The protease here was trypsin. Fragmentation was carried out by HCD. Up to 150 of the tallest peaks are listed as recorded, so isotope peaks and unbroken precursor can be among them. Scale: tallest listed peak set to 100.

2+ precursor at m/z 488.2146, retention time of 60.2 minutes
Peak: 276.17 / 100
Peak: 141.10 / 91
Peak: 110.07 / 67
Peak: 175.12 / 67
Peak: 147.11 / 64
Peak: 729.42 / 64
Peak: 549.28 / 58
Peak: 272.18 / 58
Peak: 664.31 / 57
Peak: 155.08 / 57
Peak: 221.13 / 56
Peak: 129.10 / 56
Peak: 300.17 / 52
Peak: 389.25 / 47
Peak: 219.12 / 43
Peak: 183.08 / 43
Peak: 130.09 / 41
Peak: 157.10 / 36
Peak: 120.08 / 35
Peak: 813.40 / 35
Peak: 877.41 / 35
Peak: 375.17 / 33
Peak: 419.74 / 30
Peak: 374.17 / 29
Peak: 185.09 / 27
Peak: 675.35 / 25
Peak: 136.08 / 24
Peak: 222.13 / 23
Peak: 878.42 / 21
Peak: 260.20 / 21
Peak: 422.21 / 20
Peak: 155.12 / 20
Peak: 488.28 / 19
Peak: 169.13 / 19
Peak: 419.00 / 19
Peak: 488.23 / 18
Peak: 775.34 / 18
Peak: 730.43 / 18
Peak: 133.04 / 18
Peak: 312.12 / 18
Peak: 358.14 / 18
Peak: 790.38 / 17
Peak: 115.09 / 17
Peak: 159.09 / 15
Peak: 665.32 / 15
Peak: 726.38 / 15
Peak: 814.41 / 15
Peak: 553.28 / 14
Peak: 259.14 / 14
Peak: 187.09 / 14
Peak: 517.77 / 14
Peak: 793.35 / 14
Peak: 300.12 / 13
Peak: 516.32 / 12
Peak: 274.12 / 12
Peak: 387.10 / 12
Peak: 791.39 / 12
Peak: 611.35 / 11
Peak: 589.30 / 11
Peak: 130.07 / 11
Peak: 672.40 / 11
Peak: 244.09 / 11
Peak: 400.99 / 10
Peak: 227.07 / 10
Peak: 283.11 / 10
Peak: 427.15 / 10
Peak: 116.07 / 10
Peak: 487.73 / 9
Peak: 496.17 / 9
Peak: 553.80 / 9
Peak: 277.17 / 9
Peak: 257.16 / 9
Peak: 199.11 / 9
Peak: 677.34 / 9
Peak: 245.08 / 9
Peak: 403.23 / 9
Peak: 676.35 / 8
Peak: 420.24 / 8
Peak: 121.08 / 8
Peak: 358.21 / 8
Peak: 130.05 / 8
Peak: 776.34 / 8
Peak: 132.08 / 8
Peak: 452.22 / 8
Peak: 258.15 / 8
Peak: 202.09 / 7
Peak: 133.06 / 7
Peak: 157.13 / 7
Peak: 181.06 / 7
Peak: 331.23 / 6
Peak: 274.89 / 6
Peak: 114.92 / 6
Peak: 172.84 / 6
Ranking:
1. [Gln->pyro-Glu]-QAEDC[Carbamidomethyl]ITR, probability 0.99
Chemical formula: C38H62N12O16S
Theoretical neutral mass: 974.4127 Da
Error: +1.9 ppm
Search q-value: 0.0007
Measured neutral mass: 974.415 Da
Order not shown by the fragments: Q1-A2
Fragment assignments: {"133.04": "immonium C(cam)", "155.08": "a2", "175.12": "y1", "183.08": "b2", "259.14": "y2-NH3", "276.17": "y2", "277.17": "y2 M+1", "312.12": "b3", "375.17": "internal C[Carbamidomethyl]IT", "389.25": "y3", "427.15": "b4", "549.28": "y4", "664.31": "y5", "665.32": "y5 M+1", "775.34": "y6-H2O", "776.34": "y6-H2O M+1", "793.35": "y6"}